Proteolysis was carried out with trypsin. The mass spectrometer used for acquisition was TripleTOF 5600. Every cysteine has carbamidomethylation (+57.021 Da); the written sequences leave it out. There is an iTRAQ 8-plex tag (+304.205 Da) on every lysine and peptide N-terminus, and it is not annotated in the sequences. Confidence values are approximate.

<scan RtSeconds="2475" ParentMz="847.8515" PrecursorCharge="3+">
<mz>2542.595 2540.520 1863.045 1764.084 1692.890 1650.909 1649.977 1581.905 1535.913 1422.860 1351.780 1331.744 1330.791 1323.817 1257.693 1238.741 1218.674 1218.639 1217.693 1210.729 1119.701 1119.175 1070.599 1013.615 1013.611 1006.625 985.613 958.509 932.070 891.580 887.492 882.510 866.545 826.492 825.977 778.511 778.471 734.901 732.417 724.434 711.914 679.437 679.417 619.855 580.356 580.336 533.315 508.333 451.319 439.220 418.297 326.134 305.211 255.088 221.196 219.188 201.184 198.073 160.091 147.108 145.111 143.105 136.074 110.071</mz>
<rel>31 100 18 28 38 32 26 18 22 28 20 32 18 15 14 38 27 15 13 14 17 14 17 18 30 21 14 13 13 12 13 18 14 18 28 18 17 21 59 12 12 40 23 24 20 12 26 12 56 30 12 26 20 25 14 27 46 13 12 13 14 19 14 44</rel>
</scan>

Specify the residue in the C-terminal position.
K, lysine.

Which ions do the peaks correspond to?
ion	m/z
y1	451.32
y2	580.36
y3	679.44
y4	778.51
y5	891.58
y6	1006.63
y7	1119.70
b2	866.55
b3	1013.62
b5	1238.74
b7	1422.86
b8	1535.91
b9++	825.98
b10	1764.08
b11++	932.07
a3	985.61
whole tag	305.21

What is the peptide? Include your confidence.
EKFPQIALDLVVEK
Estimated confidence: 99%
Alternatives: none close

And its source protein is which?
C2H2-type domain-containing protein (Ahy_A08g039428, A0A445BWA0), residues 63 to 76; it is shared, with other genes numbering 1.

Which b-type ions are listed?
b2, b3, b5, b7, b8, b9, b10 and b11.

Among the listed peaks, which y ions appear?
y1, y2, y3, y4, y5, y6 and y7.

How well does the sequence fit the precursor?
Using the theoretical m/z of 847.8521, one obtains an error of -0.8 ppm.